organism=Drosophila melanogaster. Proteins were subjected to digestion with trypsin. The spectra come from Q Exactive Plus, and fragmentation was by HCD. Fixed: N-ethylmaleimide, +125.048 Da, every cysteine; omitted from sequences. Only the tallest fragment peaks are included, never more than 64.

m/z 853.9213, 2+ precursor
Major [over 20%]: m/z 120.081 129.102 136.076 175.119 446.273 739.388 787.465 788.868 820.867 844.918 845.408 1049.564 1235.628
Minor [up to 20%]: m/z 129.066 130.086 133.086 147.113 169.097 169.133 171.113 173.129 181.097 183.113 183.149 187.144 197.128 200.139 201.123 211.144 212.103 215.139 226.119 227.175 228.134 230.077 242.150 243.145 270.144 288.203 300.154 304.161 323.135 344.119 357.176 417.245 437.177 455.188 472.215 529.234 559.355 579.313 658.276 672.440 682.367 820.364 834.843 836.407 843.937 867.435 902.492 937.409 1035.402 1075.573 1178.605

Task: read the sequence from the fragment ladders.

Converting the precursor at m/z 853.9213 (2+) to neutral mass gives 1705.828 Da.

y series, reading in from the C-terminus, initial value water plus a proton (19.018):
y1 175.119: +156.101 = R
y2 288.203: +113.084 = L/I
y4 446.273: +158.070 = a gap (could be A + S, or G + T, in either order)
y5 559.355: +113.082 = L/I
y6 672.440: +113.085 = L/I
y7 787.465: +115.025 = D
y8 902.492: +115.027 = D
y9 1049.564: +147.072 = F
y10 1178.605: +129.041 = E
y11 1235.628: +57.023 = G
Step from the final y ion to the whole peptide (MH+): 471.21 = a gap, not read here

The b-ion series, read from the N-terminus, with a start of 1.007 (one proton):
b 230.077: +229.070 = a gap (could be D + N, in either order)
b 344.119: +114.042 = N
b 472.215: +128.096 = K
b 529.234: +57.019 = G
b 658.276: +129.042 = E
b 1035.402: +377.126 = a gap, not read here

Combined: [gap 229.070]NKGEFDDLL[gap 158.070]LR. These steps give only the mass of each gap. L is written for L/I.

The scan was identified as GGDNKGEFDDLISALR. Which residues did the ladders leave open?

229.070 = GGD (calculated 229.070)
158.070 = SA (calculated 158.069)
Its calculated mass is 1705.827 Da, and the precursor gives 1705.828.

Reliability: firm, 99%
What each peak is: 120.08 = imm. F; 173.13 = internal-IS-CO; 175.12 = y1+; 183.11 = internal-IS-H2O; 201.12 = internal-IS; 227.18 = internal-LI; 230.08 = b3+; 243.15 = internal-NK; 288.20 = y2+; 344.12 = b4+; 446.27 = y4+; 455.19 = b5-NH3+; 472.22 = b5+; 529.23 = b6+; 559.36 = y5+; 658.28 = b7+; 672.44 = y6+; 682.37 = y12++; 739.39 = y13++; 787.47 = y7+; 844.92 = precursor-H2O++; 845.41 = precursor-NH3++; 902.49 = y8+; 1035.40 = b10+; 1049.56 = y9+; 1178.61 = y10+; 1235.63 = y11+